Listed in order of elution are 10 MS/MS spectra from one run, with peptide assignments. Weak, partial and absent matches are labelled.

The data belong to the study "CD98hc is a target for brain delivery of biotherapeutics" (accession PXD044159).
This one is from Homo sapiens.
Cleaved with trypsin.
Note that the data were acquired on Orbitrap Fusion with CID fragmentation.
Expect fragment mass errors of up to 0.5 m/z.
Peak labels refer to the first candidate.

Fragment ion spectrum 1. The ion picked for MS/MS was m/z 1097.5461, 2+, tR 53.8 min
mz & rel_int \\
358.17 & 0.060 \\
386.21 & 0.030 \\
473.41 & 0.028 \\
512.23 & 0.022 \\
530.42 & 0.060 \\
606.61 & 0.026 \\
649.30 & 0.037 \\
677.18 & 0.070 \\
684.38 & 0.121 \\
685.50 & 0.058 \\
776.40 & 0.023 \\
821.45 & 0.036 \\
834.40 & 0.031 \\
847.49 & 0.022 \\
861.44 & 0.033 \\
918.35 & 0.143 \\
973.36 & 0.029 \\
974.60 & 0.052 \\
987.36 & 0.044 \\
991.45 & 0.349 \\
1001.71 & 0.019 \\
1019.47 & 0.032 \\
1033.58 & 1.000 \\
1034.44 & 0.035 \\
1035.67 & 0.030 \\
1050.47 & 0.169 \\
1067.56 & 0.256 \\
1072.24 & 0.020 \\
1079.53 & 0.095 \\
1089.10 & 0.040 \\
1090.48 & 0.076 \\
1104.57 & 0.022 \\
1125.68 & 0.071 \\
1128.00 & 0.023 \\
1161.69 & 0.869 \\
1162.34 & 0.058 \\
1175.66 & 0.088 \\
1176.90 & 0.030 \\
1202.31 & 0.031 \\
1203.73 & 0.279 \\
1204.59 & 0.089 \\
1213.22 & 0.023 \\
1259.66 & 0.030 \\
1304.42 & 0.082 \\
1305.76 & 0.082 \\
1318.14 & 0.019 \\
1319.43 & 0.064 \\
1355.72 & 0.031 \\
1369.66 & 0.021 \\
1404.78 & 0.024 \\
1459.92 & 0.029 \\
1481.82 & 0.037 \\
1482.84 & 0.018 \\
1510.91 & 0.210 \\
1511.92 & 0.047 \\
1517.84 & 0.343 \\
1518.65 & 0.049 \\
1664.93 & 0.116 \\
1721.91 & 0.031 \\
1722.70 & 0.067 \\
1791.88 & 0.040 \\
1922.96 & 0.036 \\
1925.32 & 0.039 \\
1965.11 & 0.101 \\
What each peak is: 684.38 y7 | 821.45 y8 +H | 991.45 y10 +P(ox)G | 1104.57 y11 +I | 1161.69 y12 +G | 1404.78 y15 +GAD | 1517.84 y16 +P(ox) | 1664.93 y17 +F | 1721.91 y18 +G | 473.41 b3 +(tmt)-GVS | 530.42 b4 +G | 847.49 b7 +FP(ox)G | 918.35 b8 +A | 1033.58 b9 +D | 1090.48 b10 +G | 1203.73 b11 +I | 1510.91 b14 +P(ox)GH | 1922.96 b19 | 974.60 y10-NH3 | 1259.66 y13-NH3 | 512.23 b4-H2O | 1355.72 b13-H2O | 358.17 a2 | 1175.66 a11 | 685.50 y7 iso1 | 1034.44 b9 iso1 | 1204.59 b11 iso1 | 1511.92 b14 iso1 | 1518.65 y16 iso1
Best match: (tmt)-GVSGFP(ox)GADGIP(ox)GHP(ox)GQGGPR - 75%; or another sequence or form - 25%

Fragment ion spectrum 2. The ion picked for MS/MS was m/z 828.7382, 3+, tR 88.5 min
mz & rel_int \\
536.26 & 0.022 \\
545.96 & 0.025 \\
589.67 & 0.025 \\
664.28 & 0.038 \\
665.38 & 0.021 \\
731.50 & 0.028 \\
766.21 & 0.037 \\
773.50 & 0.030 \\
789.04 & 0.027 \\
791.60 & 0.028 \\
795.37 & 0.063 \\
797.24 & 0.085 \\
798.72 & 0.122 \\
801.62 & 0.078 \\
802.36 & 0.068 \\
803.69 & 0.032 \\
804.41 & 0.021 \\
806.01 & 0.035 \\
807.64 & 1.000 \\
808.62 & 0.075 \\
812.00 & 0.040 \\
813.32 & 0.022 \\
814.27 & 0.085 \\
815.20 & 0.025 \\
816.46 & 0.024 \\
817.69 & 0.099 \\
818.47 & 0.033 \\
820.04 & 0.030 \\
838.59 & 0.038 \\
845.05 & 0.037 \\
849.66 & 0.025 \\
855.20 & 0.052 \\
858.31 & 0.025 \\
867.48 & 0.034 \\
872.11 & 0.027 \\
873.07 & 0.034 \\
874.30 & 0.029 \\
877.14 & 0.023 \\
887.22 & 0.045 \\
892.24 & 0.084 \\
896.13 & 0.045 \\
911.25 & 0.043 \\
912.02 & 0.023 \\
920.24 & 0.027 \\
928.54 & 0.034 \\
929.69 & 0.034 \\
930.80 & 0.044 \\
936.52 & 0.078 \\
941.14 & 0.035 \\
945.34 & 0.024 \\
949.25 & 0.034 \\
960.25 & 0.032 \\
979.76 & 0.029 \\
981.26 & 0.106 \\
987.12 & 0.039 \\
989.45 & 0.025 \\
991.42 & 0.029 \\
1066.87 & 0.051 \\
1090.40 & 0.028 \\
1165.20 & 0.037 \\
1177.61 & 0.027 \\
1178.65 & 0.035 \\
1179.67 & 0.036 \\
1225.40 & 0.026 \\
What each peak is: 536.26 y2 +C(cam)K(tmt) | 664.28 y3 +Q | 795.37 y4 +M | 989.45 y6 +GH | 1177.61 y8 +ST | 1178.65 b8 | 665.38 y3 iso1
Best match: (tmt)-GLWM(ox)SC(cam)VVQSTGHMQC(cam)K(tmt) selected as M+1 - 65%; or another sequence or form - 35%

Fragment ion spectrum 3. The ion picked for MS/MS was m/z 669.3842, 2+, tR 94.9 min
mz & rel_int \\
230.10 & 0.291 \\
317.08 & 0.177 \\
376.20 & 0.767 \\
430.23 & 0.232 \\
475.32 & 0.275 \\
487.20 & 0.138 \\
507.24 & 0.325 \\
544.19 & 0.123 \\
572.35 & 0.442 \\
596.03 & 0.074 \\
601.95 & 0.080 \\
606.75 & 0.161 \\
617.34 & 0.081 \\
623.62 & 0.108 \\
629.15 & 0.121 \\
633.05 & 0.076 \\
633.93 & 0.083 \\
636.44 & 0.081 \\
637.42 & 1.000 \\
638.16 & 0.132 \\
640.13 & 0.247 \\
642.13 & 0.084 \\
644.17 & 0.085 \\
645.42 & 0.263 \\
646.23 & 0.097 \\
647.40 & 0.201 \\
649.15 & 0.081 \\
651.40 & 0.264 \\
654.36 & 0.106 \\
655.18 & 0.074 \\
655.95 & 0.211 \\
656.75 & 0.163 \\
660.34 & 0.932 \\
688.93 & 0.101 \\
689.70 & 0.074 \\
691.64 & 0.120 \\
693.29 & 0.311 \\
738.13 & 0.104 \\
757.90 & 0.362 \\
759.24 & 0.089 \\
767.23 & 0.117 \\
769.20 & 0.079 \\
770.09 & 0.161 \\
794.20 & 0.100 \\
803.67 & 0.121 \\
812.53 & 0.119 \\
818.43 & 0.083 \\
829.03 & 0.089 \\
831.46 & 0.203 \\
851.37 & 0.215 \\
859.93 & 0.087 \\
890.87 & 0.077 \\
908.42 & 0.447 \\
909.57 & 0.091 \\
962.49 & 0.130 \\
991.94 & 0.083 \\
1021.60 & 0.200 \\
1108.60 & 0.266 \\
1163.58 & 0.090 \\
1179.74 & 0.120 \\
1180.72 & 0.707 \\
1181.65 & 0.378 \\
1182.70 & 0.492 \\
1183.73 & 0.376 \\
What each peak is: 376.20 y1 +K(tmt) | 507.24 y2 +M | 693.29 y3 +W | 851.37 y5 +GT | 908.42 y6 +G | 1021.60 y7 +L | 317.08 b1 +(tmt)-S | 430.23 b2 +L | 487.20 b3 +G | 544.19 b4 +G | 645.42 b5 +T | 831.46 b6 +W | 962.49 b7 +M | 617.34 a5 | 660.34 parent-H2O^2 | 646.23 b5 iso1 | 909.57 y6 iso1
Best match: (tmt)-SLGGTWMK(tmt) - 99%
Backbone bonds with an ion: 7 of 7
Order not fixed by the main ion series: none

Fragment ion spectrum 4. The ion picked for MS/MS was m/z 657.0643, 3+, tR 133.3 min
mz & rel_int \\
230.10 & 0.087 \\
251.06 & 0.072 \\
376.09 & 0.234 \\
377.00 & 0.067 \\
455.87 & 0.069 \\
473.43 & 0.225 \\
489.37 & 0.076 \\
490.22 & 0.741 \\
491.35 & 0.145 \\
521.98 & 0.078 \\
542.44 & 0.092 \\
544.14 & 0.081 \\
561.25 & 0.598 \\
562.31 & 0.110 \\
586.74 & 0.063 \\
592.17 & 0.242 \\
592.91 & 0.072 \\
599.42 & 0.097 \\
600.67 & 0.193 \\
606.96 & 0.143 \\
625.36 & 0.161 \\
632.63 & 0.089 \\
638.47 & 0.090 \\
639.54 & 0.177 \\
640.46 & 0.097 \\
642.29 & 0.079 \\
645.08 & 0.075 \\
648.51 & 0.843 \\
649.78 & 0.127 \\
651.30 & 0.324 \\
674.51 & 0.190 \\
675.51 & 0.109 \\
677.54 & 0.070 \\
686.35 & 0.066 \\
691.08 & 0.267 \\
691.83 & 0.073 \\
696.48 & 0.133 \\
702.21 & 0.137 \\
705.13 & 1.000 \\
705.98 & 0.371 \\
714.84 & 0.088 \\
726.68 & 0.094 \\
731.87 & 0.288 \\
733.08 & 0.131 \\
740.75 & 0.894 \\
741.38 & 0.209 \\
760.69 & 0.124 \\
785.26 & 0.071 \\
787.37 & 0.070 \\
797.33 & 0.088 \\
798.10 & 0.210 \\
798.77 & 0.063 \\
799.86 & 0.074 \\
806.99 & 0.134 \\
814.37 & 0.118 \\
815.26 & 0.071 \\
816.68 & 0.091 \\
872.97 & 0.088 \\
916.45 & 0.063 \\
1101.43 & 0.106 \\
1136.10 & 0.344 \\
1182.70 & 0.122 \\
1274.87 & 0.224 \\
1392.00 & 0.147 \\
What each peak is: 376.09 y1 +K(tmt) | 490.22 y2 +N | 674.51 y4 +LA | 787.37 y5 +L | 632.63 y10^2 | 542.44 b11^2 | 1182.70 b12 +V | 592.17 b12^2 | 648.51 b13^2 +L | 740.75 b15^2 +LA | 797.33 b16^2 +N | 785.26 b8-NH3 | 639.54 b13-H2O^2 | 544.14 b5-NH3 or y3-NH3 | 561.25 y3 or b5 | 651.30 parent-H2O^3 | 377.00 y1 iso1 | 491.35 y2 iso1 | 675.51 y4 iso1
Best match: VHLPNGSPIPAVLLANK(tmt) - 80%; or another sequence or form - 20%

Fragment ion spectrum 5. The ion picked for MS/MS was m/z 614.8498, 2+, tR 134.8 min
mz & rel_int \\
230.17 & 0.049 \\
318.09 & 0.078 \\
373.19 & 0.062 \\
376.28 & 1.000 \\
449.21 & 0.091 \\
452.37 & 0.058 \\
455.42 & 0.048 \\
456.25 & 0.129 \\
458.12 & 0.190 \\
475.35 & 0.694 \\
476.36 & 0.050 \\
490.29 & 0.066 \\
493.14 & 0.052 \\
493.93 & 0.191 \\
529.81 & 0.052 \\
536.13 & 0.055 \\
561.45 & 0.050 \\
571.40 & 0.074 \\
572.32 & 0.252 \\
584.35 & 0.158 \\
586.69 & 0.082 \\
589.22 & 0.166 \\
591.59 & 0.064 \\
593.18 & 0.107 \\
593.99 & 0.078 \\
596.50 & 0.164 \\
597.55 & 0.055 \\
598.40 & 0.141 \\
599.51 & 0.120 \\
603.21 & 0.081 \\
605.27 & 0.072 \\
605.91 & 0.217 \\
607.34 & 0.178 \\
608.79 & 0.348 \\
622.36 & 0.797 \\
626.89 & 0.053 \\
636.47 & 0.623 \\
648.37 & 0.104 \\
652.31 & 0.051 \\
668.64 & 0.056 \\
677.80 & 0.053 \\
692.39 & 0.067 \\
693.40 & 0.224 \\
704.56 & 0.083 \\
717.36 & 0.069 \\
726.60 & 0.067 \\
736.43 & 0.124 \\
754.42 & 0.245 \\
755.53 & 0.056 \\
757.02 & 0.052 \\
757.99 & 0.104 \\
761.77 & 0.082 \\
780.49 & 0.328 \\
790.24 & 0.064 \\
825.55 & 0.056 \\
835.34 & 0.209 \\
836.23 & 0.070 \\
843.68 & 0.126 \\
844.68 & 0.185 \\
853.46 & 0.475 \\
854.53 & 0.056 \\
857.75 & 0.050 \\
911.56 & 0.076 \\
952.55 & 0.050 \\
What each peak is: 376.28 y1 +K(tmt) | 475.35 y2 +V | 622.36 y3 +F | 693.40 y4 +A | 780.49 y5 +S | 911.56 y6 +M | 456.25 y6^2 | 529.81 y7^2 +F | 318.09 b3 +LGF | 449.21 b4 +M | 536.13 b5 +S | 607.34 b6 +A | 754.42 b7 +F | 853.46 b8 +V | 589.22 b6-H2O | 736.43 b7-H2O | 835.34 b8-H2O | 605.91 parent-H2O^2 | 476.36 y2 iso1 | 755.53 b7 iso1 | 836.23 b8-H2O iso1 | 854.53 b8 iso1
Best match: LGFMSAFVK(tmt) - 99%
Backbone bonds with an ion: 7 of 8
Order not fixed by the main ion series: L1-G2

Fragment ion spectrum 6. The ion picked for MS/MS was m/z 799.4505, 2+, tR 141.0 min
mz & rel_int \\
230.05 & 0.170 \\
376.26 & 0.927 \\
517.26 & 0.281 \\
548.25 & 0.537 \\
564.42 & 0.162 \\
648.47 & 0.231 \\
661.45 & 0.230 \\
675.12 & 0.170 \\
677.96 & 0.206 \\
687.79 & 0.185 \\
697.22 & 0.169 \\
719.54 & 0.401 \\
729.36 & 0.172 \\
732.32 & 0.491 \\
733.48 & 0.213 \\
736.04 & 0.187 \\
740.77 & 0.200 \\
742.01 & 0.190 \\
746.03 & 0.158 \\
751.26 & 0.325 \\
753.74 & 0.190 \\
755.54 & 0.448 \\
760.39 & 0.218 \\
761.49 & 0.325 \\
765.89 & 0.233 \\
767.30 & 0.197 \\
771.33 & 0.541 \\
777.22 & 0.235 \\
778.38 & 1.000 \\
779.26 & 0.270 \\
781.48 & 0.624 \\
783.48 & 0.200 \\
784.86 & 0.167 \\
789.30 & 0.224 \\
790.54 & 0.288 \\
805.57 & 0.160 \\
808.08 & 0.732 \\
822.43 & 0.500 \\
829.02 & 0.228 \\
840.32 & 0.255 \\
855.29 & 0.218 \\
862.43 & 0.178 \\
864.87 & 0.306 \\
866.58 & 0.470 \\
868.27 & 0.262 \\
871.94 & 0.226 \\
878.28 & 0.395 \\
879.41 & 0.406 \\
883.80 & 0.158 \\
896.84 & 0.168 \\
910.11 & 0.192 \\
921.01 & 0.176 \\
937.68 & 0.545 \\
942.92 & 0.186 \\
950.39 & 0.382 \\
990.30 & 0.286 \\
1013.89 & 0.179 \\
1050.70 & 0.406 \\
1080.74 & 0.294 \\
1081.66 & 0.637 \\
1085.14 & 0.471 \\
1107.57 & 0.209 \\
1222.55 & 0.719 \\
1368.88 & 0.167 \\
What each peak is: 548.25 y3 +GN(deam)K(tmt) | 661.45 y4 +I | 732.32 y5 +A | 879.41 y6 +F | 950.39 y7 +A | 1081.66 y8 +M | 517.26 b3 +(tmt)-SSI | 648.47 b4 +M | 719.54 b5 +A | 866.58 b6 +F | 937.68 b7 +A | 1050.70 b8 +I | 1107.57 b9 +G | 1222.55 b10 +N(deam) | 862.43 y6-NH3 | 376.26 y1 or a2 | 790.54 parent-H2O^2 | 733.48 y5 iso1
Best match: (tmt)-SSIMAFAIGN(deam)K(tmt) - 99%
Backbone bonds with an ion: 8 of 10
Order not fixed by the main ion series: S1-I3

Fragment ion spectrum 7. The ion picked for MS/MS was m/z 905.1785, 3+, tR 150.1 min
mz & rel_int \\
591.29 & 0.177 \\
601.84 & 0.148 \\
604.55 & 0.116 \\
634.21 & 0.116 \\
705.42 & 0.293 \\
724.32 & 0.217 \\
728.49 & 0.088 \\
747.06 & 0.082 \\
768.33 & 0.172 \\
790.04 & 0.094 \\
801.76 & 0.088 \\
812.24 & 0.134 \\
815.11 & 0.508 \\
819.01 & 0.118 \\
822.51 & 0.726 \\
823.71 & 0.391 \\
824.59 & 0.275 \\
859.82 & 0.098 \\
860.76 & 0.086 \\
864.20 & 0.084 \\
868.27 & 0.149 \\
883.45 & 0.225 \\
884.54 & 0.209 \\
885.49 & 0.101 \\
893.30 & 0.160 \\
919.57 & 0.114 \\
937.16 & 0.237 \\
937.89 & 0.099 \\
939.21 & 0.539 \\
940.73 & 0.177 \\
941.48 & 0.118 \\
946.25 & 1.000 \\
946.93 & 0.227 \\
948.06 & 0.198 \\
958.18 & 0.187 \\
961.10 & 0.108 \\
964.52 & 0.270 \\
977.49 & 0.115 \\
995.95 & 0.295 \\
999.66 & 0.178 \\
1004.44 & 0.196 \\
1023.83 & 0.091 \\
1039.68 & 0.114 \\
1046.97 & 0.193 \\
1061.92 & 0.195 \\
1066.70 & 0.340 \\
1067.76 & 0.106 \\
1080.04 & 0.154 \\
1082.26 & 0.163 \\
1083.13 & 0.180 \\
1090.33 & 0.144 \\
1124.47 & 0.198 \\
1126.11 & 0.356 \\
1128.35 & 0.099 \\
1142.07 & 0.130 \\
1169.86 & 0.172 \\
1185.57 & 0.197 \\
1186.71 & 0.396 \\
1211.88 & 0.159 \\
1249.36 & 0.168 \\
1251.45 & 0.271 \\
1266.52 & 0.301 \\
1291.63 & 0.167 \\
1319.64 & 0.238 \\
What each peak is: 591.29 y4 | 705.42 y5 +N | 1066.70 y8 +FTI | 1266.52 y10 +TV | 946.25 y16^2 | 1142.07 y20^2 | 822.51 b6 | 601.84 b10^2 | 1061.92 b18^2 | 1090.33 b19^2 +G | 815.11 b14-H2O^2 | 939.21 b16-H2O^2 | 919.57 y7 or b7 | 823.71 b6 iso1 | 1067.76 y8 iso1
Best match: (tmt)-VTVHGVPGPEPFTVFTINGGTK(tmt) selected as M+1 - 99%
Backbone bonds with an ion: 8 of 21
Order not fixed by the main ion series: V1-T2, V3-V6, P7-E10, P11-F12, T13-V14, F15-I17, G20-K22

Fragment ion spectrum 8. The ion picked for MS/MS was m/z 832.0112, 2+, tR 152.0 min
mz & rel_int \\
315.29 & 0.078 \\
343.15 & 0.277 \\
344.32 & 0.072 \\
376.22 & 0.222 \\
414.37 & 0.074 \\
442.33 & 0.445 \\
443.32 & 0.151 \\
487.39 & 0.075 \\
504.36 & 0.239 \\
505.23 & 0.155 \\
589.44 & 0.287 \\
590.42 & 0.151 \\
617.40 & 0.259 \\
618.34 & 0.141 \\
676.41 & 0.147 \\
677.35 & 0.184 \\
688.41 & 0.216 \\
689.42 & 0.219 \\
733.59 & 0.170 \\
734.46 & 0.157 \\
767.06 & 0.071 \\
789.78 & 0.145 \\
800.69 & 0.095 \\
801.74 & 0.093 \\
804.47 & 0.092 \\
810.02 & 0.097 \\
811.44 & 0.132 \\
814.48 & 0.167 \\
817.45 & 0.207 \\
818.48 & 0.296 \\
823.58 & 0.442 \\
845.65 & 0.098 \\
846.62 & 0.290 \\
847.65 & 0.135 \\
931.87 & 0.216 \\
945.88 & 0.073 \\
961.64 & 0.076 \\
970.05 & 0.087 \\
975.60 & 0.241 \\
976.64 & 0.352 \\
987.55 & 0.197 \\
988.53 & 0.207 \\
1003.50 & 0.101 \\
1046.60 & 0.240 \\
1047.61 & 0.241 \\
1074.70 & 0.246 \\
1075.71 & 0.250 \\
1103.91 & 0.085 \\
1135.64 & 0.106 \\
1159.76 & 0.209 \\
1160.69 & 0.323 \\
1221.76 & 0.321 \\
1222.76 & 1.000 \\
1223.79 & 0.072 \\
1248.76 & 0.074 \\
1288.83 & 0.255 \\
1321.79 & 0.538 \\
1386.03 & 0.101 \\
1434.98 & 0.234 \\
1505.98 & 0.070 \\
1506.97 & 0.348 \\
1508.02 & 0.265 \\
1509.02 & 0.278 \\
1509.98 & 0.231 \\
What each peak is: 376.22 y1 +K(tmt) | 504.36 y2 +Q | 617.40 y3 +I | 688.41 y4 +A | 817.45 y5 +E | 987.55 y7 +GI | 1074.70 y8 +S | 1221.76 y9 +F | 343.15 b1 +(tmt)-L | 442.33 b2 +V | 589.44 b3 +F | 676.41 b4 +S | 733.59 b5 +G | 846.62 b6 +I | 975.60 b7 +E | 1046.60 b8 +A | 1159.76 b9 +I | 487.39 y2-NH3 | 315.29 a1 | 414.37 a2 | 443.32 b2 iso1 | 847.65 b6 iso1
Best match: (tmt)-LVFSGIEAIQK(tmt) - 99%
Backbone bonds with an ion: 10 of 10
Order not fixed by the main ion series: none

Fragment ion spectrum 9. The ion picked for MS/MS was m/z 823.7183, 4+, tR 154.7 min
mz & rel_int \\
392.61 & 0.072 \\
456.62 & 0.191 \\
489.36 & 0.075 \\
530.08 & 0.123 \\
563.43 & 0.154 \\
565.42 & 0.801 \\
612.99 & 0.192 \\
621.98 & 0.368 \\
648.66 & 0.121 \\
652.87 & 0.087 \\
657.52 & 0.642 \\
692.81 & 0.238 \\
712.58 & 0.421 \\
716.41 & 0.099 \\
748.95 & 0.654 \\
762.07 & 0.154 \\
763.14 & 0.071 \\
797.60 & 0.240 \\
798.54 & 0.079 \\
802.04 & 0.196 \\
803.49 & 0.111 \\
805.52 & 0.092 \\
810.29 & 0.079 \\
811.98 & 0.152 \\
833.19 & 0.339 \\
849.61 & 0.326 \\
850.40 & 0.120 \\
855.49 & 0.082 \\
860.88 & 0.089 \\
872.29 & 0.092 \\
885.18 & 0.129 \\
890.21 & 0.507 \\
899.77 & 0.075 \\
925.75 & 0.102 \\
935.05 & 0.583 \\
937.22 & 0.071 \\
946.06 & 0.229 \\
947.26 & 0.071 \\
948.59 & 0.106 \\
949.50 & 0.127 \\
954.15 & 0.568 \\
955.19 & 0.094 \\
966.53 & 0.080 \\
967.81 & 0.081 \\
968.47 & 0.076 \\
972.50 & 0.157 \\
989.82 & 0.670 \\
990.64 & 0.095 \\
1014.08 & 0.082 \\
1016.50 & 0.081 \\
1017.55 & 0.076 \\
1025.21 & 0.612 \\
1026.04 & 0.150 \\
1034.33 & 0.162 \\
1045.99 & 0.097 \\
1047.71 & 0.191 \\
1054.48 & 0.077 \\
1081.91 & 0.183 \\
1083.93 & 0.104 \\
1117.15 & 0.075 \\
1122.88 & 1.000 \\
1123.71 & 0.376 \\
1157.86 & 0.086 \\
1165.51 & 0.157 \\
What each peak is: 489.36 y2 +LK(tmt) | 803.49 y5 +SNI | 563.43 y8^2 +NAH | 712.58 y11^2 +QAV | 762.07 y12^2 +V | 797.60 y13^2 +A | 833.19 y14^2 +A | 890.21 y15^2 +N | 954.15 y16^2 +Q | 989.82 y17^2 +A | 1025.21 y18^2 +A | 1081.91 y19^2 +I | 1117.15 y20^2 +A | 849.61 b15^2 | 885.18 b16^2 +A | 1034.33 b19^2 +VQA | 1083.93 b20^2 +V | 925.75 b17-H2O^2 | 716.41 y4 or b5
Best match: (tmt)-QTASVTLQAIAAQNAAVQAVNAHSNILK(tmt) selected as M+1 - 80%; or another sequence or form - 20%

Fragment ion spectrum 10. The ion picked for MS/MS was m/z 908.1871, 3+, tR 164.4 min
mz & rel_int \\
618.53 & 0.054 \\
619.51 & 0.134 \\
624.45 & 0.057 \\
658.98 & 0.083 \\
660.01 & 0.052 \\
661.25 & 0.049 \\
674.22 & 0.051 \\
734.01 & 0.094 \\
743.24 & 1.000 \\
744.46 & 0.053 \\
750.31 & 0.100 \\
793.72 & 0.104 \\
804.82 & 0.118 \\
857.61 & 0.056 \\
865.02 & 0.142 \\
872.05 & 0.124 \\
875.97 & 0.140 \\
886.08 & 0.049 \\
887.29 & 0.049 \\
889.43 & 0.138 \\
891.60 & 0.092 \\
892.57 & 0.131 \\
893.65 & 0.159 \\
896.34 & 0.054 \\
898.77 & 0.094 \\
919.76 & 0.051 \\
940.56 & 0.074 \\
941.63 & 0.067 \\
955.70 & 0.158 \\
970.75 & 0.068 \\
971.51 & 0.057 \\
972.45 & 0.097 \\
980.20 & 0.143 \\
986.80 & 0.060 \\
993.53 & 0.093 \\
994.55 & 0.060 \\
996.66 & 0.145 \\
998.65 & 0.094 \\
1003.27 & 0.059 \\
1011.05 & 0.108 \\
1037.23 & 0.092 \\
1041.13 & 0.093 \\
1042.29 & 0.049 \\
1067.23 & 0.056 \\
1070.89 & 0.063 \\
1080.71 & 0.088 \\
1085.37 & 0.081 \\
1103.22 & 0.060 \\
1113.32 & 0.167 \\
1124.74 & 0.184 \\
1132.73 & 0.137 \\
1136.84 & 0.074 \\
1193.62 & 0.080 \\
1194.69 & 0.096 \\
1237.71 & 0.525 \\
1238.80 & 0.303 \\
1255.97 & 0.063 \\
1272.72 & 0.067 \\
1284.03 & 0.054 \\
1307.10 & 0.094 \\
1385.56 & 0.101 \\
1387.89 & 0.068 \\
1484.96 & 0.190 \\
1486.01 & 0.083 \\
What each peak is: 896.34 y7 | 993.53 y8 +P | 1080.71 y9 +S | 1193.62 y10 +L | 1387.89 y12 +PP | 1484.96 y13 +P | 743.24 y13^2 | 793.72 y14^2 +T | 891.60 y16^2 +PV | 624.45 b4 | 940.56 b7 +QST | 1136.84 b9 +PV | 1237.71 b10 +T | 865.02 b15^2 | 1272.72 y11-H2O | 658.98 b11-H2O^2 | 994.55 y8 iso1 | 1238.80 b10 iso1 | 1486.01 y13 iso1
Best match: (tmt)-APILQSTPVTPPPLSPAFGGTSK(tmt) selected as M+1 - 98%
Backbone bonds with an ion: 9 of 22
Order not fixed by the main ion series: A1-L4, Q5-T7, P8-V9, A17-K23